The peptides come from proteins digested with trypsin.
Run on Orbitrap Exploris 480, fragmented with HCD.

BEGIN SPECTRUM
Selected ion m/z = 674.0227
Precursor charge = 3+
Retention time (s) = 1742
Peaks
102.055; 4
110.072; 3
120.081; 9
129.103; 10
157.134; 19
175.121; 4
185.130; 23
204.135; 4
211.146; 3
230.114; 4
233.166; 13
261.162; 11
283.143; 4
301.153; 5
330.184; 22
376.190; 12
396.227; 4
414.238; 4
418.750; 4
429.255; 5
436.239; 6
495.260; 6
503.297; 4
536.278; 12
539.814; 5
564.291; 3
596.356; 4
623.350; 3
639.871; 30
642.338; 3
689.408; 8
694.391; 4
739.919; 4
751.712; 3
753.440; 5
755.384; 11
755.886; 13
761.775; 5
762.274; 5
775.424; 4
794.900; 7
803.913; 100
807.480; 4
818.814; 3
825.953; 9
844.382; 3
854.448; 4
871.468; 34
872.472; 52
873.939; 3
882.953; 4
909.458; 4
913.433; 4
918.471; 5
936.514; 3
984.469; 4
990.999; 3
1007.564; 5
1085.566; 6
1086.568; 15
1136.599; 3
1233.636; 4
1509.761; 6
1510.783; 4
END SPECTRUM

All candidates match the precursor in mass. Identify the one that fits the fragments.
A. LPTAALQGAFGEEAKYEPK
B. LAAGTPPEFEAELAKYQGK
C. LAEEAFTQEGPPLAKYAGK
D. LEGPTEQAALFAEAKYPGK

LAAGTPPEFEAELAKYQGK (B).

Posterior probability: 99%
Fragment matches: {"803.913": "y14++", "185.130": "b2", "157.134": "a2", "755.886": "y13++ isotope", "755.384": "y13++", "129.103": "y1-H2O", "120.081": "imm. F", "794.900": "y14-H2O++", "1509.761": "y13", "495.260": "y4", "1007.564": "y9", "918.471": "y17++", "301.153": "internal-AAGT", "396.227": "b5-H2O", "854.448": "y15++", "414.238": "b5", "882.953": "y16++", "909.458": "y17-H2O++", "694.391": "y6", "102.055": "imm. E", "230.114": "internal-AGT", "807.480": "y7", "204.135": "y2", "1136.599": "y10", "936.514": "y8", "873.939": "y16-H2O++", "623.350": "y5", "642.338": "y11++"}